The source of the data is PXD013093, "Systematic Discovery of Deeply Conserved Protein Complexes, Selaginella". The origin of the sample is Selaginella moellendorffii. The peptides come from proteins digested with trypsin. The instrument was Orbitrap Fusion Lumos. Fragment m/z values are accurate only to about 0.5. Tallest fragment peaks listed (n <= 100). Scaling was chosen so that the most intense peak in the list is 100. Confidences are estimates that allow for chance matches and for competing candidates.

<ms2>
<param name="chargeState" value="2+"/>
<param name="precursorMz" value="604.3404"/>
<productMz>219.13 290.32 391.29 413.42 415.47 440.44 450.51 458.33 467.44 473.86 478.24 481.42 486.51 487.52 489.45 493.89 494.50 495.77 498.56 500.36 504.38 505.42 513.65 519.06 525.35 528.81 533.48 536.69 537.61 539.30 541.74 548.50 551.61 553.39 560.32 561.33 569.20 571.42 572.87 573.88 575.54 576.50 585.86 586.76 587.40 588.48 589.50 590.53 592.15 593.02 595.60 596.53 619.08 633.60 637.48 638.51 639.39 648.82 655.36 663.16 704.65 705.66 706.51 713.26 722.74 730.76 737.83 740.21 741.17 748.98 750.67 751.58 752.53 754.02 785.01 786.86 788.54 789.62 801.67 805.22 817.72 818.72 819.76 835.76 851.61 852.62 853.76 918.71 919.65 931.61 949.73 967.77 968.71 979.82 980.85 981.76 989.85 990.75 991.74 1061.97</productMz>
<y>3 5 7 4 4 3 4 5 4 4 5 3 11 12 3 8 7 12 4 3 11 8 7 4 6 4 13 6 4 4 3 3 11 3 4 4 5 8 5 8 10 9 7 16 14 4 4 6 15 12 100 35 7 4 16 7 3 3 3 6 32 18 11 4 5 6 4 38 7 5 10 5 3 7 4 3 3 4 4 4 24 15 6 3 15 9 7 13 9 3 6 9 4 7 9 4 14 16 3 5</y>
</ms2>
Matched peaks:
575.54,y5
704.65,y6 +E
817.72,y7 +I
918.71,y8 +T
989.85,y9 +A
495.77,y9^2
290.32,b3 +FAA
391.29,b4 +T
504.38,b5 +I
633.60,b6 +E
801.67,b8 +PA
486.51,b5-18 or y9-18^2
595.60,prec-18^2
705.66,y6 13C
818.72,y7 13C
919.65,y8 13C
Top candidate: FAATIEPAFLK (prob. 99%)
Modified residues: none | Calculated mass: 1206.6649 Da | Mass error: +1.1 ppm | Matched intensity: 33% | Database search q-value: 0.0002 | Neutral mass: 1206.666 Da | Order taken from the database: F1-A2, P7-A8, F9-K11